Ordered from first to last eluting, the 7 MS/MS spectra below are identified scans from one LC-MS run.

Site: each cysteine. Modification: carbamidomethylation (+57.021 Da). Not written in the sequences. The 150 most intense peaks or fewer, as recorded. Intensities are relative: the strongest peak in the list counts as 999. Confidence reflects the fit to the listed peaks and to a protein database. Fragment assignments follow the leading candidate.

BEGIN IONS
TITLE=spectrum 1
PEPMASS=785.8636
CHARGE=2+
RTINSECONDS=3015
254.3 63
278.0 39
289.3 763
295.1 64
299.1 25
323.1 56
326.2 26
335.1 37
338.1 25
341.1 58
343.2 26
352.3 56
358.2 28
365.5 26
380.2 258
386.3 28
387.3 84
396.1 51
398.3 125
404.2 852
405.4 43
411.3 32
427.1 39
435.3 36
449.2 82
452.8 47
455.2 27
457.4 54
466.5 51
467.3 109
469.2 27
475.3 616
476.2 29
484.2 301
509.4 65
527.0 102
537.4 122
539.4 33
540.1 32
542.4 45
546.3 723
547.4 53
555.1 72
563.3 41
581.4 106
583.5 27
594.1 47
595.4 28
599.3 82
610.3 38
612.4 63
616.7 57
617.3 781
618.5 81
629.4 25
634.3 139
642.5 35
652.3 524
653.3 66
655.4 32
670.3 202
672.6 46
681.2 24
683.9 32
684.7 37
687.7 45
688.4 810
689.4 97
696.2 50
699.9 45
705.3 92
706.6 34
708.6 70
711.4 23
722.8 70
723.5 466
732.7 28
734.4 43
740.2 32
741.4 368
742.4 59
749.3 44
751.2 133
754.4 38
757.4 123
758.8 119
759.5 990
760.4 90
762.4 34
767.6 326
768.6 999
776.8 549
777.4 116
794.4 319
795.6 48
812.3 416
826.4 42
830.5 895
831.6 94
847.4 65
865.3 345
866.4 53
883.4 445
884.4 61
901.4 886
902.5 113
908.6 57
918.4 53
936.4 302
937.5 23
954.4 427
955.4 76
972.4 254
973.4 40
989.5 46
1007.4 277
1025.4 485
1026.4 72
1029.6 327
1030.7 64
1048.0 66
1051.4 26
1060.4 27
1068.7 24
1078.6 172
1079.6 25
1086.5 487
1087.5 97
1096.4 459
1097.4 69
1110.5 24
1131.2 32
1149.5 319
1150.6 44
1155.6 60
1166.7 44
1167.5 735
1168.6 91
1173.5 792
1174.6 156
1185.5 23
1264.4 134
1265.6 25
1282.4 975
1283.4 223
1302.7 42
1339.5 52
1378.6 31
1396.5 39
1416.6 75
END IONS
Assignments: y3 +GGR (289.3) | y4 +D (404.2) | y5 +A (475.3) | y6 +A (546.3) | y7 +A (617.3) | y8 +A (688.4) | y9 +A (759.5) | y10 +A (830.5) | y11 +A (901.4) | y12 +A (972.4) | y13 +G (1029.6) | y14 +G (1086.5) | y15 +S (1173.5) | y16 +E (1302.7) | y18 +GG (1416.6) | y19^2+ +P (757.4) | b5 (398.3) | b7 +SG (542.4) | b8 +G (599.3) | b9 +A (670.3) | b10 +A (741.4) | b11 +A (812.3) | b12 +A (883.4) | b13 +A (954.4) | b14 +A (1025.4) | b15 +A (1096.4) | b16 +A (1167.5) | b17 +D (1282.4) | b18 +G (1339.5) | b19 +G (1396.5) | y4-17 (387.3) | y15-18 (1155.6) | b5-18 (380.2) | b6-18 (467.3) | b8-18 (581.4) | b11-18 (794.4) | b14-18 (1007.4) | b15-18 (1078.6) | b16-18 (1149.5) | b19-18 (1378.6) | b9-18 or y16^2+ (652.3) | p-18^2+ (776.8) | y4 13C (405.4) | y5 13C (476.2) | y6 13C (547.4) | y7 13C (618.5) | y8 13C (689.4) | y9 13C (760.4) | b11-18 13C (795.6) | y10 13C (831.6) | y11 13C (902.5) | y12 13C (973.4) | b14 13C (1026.4) | y13 13C (1030.7) | b15-18 13C (1079.6) | y14 13C (1087.5) | b15 13C (1097.4) | b16-18 13C (1150.6) | b16 13C (1168.6) | y15 13C (1174.6) | b17 13C (1283.4)
Sequence: GPGGESGGAAAAAAAADGGR (prob. 99%)
Molecular formula: C61H99N23O26
Theoretical neutral mass: 1569.7132 Da
Matched intensity: 73%
Cleavages seen: 18 of 19

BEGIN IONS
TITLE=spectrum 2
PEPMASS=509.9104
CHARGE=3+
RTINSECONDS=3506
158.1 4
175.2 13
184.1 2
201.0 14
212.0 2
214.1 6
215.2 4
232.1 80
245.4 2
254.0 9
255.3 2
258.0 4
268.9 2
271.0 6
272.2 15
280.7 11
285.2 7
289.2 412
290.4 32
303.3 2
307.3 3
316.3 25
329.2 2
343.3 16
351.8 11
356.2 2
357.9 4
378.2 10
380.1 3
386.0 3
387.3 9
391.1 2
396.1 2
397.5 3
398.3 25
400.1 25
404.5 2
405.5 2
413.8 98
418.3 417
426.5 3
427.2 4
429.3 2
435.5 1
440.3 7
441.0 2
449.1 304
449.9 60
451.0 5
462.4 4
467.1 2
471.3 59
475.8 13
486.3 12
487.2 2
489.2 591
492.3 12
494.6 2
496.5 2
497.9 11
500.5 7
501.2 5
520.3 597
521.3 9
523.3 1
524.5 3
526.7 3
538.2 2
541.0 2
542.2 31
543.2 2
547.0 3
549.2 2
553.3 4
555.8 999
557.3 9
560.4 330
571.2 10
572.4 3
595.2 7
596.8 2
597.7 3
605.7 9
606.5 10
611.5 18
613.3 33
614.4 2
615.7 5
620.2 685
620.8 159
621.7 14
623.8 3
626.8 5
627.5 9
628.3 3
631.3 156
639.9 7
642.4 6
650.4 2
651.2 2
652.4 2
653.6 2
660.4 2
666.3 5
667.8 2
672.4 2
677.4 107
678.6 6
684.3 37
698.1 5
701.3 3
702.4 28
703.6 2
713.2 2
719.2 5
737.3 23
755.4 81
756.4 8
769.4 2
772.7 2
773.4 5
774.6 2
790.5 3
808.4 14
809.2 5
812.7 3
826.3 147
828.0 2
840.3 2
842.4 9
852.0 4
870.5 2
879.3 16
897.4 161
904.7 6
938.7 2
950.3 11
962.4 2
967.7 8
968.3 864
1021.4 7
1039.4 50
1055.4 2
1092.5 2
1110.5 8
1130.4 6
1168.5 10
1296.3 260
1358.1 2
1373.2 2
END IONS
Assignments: y2 +GR (232.1) | y3 +G (289.2) | y4 +E (418.3) | y5 +A (489.2) | y6 +A (560.4) | y7 +A (631.3) | y7^2+ (316.3) | y8 +A (702.4) | b5 (398.3) | b9 (684.3) | b11 +AA (826.3) | b12 +A (897.4) | b12^2+ (449.1) | b14 +AA (1039.4) | b14^2+ (520.3) | b15^2+ +A (555.8) | b16^2+ +E (620.2) | b18^2+ +GG (677.4) | y4-18 (400.1) | y5-18 (471.3) | b10-18 (737.3) | b11^2+ or y10-18^2+ (413.8) | b10 or y9-18 (755.4) | y8 13C (703.6)
Sequence: GPGGESGAAAAAAAAEGGR (prob. 99%)
Molecular formula: C60H98N22O25
Theoretical neutral mass: 1526.7073 Da
Matched intensity: 73%
Cleavages seen: 10 of 18

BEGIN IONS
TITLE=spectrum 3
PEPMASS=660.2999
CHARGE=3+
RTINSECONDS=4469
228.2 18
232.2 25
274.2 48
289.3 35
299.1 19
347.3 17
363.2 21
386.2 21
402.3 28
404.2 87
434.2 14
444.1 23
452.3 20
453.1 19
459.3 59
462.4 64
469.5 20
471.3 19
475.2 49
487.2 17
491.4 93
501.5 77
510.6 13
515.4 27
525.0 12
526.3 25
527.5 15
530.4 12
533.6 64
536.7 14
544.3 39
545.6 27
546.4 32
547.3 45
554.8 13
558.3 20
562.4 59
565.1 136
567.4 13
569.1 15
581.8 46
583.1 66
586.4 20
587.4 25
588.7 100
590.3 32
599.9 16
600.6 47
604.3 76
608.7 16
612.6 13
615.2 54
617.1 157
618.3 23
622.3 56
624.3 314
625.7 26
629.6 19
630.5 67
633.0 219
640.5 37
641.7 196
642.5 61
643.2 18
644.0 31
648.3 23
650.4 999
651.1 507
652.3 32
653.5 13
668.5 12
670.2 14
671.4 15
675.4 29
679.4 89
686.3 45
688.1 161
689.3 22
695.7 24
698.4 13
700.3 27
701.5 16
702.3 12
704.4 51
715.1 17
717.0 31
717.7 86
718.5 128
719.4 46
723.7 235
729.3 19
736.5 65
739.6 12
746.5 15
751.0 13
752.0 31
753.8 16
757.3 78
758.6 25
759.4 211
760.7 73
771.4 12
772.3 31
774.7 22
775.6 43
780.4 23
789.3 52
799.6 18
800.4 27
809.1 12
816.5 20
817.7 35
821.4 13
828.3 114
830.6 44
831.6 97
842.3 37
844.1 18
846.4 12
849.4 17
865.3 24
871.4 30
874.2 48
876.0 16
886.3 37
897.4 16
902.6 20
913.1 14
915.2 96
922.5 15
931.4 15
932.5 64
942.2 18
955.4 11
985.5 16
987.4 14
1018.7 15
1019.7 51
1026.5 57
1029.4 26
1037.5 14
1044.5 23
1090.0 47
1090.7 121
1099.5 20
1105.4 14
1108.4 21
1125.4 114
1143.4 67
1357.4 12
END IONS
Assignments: y2 +GR (232.2) | y4 +GL (402.3) | y5 +G (459.3) | y12 (1108.4) | y13^2+ +A (590.3) | y20^2+ (831.6) | b11 (800.4) | b12 +A (871.4) | b17^2+ (650.4) | y14-18^2+ (617.1) | b17-18^2+ (641.7) | y7 or b18^2+ (679.4) | y16-18^2+ or y16-17^2+ (688.1) | y17-18^2+ or y17-17^2+ (723.7)
Sequence: GGDSGAAAAAAAADGEGGYGGLGR (prob. 99%)
Molecular formula: C79H123N27O33
Theoretical neutral mass: 1977.8777 Da
Matched intensity: 27%
Cleavages seen: 7 of 23

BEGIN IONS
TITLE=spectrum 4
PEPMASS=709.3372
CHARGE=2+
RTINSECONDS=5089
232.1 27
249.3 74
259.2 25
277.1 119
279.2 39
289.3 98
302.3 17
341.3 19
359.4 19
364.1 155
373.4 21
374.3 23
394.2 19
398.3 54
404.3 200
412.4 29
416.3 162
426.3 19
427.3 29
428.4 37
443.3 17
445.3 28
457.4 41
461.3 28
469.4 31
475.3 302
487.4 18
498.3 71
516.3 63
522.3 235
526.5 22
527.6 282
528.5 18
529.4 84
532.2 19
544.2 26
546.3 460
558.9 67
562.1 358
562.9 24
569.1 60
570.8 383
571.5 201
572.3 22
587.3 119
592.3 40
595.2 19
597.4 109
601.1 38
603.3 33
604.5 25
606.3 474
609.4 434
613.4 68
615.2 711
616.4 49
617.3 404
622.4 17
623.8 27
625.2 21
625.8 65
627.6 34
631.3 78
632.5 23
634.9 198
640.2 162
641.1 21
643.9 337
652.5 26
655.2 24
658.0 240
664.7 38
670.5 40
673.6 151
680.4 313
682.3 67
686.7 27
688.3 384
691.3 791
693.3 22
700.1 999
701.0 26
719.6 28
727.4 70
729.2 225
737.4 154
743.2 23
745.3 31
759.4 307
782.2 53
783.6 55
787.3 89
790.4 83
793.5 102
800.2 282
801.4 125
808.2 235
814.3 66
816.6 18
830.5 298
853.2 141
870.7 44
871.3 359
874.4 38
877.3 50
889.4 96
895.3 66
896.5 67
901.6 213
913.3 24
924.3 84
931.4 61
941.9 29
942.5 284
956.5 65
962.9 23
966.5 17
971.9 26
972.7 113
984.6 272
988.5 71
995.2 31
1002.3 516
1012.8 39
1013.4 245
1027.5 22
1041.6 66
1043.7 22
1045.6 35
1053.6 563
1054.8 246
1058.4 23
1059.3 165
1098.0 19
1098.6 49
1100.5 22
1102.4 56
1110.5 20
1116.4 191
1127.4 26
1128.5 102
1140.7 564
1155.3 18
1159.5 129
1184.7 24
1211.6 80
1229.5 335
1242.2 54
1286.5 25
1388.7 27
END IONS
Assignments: y5 (416.3) | y6 +I (529.4) | y10 (787.3) | y11 +S (874.4) | y12 +G (931.4) | y13 +G (988.5) | y14 +G (1045.6) | y15 +G (1102.4) | y16 +G (1159.5) | b4 (259.2) | b9 (544.2) | b10 +S (631.3) | b11 +G (688.3) | b12 +G (745.3) | b14 +GS (889.4) | b15 +I (1002.3) | b16 +G (1059.3) | b17 +G (1116.4) | b18 +L (1229.5) | b19 +G (1286.5) | y12-18 (913.3) | y14-18 (1027.5) | b14-18 (871.3) | p-18^2+ (700.1)
Sequence: GGGSGGGGGSGGGSIGGLGL (prob. 99%)
Molecular formula: C55H92N20O24
Theoretical neutral mass: 1416.6593 Da
Matched intensity: 21%
Cleavages seen: 15 of 19

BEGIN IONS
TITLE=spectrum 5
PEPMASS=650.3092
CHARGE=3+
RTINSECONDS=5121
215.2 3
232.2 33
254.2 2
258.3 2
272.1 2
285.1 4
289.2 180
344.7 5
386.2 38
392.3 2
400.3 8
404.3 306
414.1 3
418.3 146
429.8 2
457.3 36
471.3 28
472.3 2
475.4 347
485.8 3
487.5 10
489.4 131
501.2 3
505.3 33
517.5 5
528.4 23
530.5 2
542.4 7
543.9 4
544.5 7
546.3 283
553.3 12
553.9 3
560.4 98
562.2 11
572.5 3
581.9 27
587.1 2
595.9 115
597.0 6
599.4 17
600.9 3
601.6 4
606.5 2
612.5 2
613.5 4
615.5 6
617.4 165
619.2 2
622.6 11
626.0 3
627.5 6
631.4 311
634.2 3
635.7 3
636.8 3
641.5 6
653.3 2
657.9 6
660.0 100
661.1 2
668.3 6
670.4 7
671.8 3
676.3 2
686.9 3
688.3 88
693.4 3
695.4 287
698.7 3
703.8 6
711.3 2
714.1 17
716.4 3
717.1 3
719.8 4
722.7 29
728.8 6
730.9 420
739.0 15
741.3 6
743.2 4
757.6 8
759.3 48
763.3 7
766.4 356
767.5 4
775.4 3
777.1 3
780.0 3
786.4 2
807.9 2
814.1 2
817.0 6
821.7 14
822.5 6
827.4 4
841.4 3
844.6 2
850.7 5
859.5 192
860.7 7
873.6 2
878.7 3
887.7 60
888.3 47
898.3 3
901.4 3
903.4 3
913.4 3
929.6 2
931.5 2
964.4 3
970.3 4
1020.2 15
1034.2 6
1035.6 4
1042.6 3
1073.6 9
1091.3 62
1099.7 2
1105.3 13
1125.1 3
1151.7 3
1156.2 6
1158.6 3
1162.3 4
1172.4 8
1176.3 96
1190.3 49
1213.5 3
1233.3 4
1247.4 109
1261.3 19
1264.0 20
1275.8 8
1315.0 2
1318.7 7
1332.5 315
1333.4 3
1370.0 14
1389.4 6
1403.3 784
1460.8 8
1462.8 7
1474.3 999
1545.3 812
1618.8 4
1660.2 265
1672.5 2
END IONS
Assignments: y2 +GR (232.2) | y3 +G (289.2) | y4 +D (404.3) | y5 +A (475.4) | y6 +A (546.3) | y7 +A (617.4) | y8 +A (688.3) | y9 +A (759.3) | y18^2+ (722.7) | b6 (505.3) | b12^2+ (489.4) | b14^2+ +AA (560.4) | b15 +A (1190.3) | b15^2+ (595.9) | b16^2+ +A (631.4) | b17 +A (1332.5) | b22^2+ (859.5) | b23^2+ +G (888.3) | y4-18 (386.2) | y5-18 (457.3) | y6-18 (528.4) | b17 13C (1333.4)
Sequence: GGYGGLGGGSDVAAAAAAAADGGR (prob. 90%)
Molecular formula: C79H125N27O31
Theoretical neutral mass: 1947.9035 Da
Matched intensity: 36%
Cleavages seen: 12 of 23

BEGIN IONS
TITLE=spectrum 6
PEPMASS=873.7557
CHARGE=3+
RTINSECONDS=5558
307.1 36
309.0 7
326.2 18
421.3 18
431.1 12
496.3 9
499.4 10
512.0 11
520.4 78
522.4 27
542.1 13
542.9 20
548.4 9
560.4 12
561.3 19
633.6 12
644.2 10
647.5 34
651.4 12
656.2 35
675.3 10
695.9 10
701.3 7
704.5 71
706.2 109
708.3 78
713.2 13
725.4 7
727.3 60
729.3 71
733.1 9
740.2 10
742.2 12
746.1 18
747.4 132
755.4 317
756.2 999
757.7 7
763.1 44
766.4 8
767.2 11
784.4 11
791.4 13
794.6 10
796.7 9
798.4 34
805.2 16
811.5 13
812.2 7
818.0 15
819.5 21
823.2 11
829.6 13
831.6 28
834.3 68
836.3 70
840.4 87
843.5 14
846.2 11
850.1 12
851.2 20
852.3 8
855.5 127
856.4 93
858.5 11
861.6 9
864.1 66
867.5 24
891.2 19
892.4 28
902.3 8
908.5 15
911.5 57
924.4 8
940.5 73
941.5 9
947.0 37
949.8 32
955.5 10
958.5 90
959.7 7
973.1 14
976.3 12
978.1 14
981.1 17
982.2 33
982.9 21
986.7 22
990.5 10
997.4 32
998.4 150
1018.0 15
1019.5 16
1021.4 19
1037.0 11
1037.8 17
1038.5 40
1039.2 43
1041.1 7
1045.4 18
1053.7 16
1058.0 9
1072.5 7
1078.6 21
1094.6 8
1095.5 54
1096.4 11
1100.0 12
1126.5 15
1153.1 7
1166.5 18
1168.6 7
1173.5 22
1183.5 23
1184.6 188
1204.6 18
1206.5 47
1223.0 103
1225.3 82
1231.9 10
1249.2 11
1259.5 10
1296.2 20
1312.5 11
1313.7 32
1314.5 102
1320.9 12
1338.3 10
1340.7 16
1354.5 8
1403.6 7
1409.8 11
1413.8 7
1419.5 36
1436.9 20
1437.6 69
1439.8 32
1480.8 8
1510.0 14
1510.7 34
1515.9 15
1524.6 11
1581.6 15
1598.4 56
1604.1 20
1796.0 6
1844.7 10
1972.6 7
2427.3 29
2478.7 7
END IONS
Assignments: y5 (647.5) | y6 +G (704.5) | y7 +Y (867.5) | y9 +GN (1038.5) | y10 +G (1095.5) | y14^2+ (747.4) | y16^2+ +GE (840.4) | y18^2+ +AA (911.5) | y19^2+ +A (947.0) | y20^2+ +A (982.9) | b9 (656.2) | b10 +A (727.3) | b11 +A (798.4) | b13 +AA (940.5) | b14 +G (997.4) | b18^2+ (706.2) | b19^2+ +L (763.1) | b23^2+ (958.5) | b27^2+ (1173.5) | y10-17 (1078.6) | b28^2+ or y27-18^2+ (1223.0) | b13 13C (941.5) | y10 13C (1096.4)
Sequence: GVASGAAAAAAAAGENNGLGGNYGPEFVR (prob. 99%)
Molecular formula: C111H171N35O39
Theoretical neutral mass: 2618.2473 Da
Matched intensity: 22%
Cleavages seen: 13 of 28

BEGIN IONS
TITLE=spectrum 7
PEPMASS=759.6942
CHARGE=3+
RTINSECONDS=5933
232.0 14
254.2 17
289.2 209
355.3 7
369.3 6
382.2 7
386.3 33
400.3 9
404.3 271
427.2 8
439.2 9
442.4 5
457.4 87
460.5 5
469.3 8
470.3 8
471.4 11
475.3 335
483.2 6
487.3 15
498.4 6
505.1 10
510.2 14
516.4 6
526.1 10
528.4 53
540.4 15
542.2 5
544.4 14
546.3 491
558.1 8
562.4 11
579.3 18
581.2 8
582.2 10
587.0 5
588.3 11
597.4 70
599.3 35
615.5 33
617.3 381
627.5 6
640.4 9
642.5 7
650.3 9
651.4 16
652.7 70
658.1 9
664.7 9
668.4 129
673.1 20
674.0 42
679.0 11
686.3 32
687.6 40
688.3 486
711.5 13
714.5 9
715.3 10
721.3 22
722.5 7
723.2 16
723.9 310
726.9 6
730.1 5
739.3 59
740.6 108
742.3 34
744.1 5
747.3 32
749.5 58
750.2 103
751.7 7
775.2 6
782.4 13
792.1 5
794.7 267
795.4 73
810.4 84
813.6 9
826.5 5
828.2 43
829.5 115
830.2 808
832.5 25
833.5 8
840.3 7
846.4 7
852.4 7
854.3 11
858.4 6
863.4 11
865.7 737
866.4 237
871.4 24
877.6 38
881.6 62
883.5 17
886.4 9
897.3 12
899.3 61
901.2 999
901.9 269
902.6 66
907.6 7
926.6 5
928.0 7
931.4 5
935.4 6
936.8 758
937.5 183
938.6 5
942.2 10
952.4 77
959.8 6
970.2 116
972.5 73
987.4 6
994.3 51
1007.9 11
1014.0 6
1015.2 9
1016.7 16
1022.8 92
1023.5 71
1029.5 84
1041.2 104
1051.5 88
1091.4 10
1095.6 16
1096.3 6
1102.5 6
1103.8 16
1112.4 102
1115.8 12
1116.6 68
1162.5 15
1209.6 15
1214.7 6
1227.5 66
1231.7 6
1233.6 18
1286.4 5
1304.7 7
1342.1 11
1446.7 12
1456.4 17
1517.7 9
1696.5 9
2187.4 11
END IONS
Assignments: y3 +GGR (289.2) | y4 +D (404.3) | y5 +A (475.3) | y6 +A (546.3) | y7 +A (617.3) | y8 +A (688.3) | y10 +AA (830.2) | y12 +AA (972.5) | y23^2+ (1029.5) | b15^2+ (723.9) | b17^2+ +AA (795.4) | b20^2+ +AAA (901.9) | b21^2+ +A (937.5) | b23^2+ +DG (1023.5) | y4-18 (386.3) | y5-18 (457.4) | y6-18 (528.4) | y7-18 (599.3) | y9-17 (742.3)
Sequence: YGEYGRGLGGHSAAAAAAAAADGGR (prob. 99%)
Molecular formula: C95H145N33O33
Theoretical neutral mass: 2276.0683 Da
Matched intensity: 42%
Cleavages seen: 10 of 24

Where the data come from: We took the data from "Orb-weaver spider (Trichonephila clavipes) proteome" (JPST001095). Species sampled: Trichonephila clavipes. Sample conditions: material: dragline silk. The peptides come from proteins digested with trypsin. MS used: LTQ Orbitrap. Fragment m/z values are accurate only to about 0.5.